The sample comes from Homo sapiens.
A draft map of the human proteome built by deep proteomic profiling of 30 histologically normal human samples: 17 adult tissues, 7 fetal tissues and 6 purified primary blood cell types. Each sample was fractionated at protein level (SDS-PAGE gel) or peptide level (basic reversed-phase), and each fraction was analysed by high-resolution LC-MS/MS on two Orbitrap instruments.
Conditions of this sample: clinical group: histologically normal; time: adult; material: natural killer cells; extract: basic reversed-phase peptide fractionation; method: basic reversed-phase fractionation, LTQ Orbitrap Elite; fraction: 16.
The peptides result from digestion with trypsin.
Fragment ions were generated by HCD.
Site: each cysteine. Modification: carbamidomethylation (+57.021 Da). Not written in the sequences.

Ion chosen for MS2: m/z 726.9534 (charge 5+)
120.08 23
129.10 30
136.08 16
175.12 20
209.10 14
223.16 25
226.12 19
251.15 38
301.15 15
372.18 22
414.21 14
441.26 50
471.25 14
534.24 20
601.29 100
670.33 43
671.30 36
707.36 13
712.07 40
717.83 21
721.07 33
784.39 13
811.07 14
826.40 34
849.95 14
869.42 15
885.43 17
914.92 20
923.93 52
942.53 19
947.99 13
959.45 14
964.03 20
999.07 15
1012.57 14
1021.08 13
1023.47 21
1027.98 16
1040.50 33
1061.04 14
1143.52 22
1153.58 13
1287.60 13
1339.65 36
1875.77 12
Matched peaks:
- 175.12: y(1) +R
- 534.24: y(4) +ACQ
- 671.30: y(5) +H
- 784.39: y(6) +L
- 885.43: y(7) +T
- 1143.52: y(9) +EE
- 1339.65: y(11) +PV
- 670.33: y(11)++
- 923.93: y(16)++
- 959.45: y(17)++ +A
- 1027.98: y(18)++ +H
- 441.26: b(3) +[Carbamyl]-RLQ
- 601.29: b(4) +C
- 301.15: b(4)++
- 826.40: b(6) +PQ
- 1040.50: b(8) +VD
- 1153.58: b(9) +L
- 914.92: y(16)-H2O++
- 1023.47: b(8)-NH3
- 209.10: int. HA
- 223.16: int. LH-CO
- 226.12: int. PQ
- 251.15: int. LH
- 120.08: imm. F
- 136.08: imm. Y
Rank 1: [Carbamyl]-RLQCPQVDLFYLHAPDHGTPVEETLHACQR
Confidence: near certain, 99%
Formula: C157H240N48O48S2; Monoisotopic mass: 3629.7256 Da; Error: +1.4 ppm; Backbone bonds with an ion: 15 of 29; Protein: Aflatoxin B1 aldehyde reductase member 2 (AKR7A2, O43488); Residues: 129-158; Organism: Homo sapiens; Neutral mass: 3629.731 Da; Stretches of unproven order: R1-Q3, P5-Q6, V7-D8, F10-L12, P15-T19, P20-V21, A27-Q29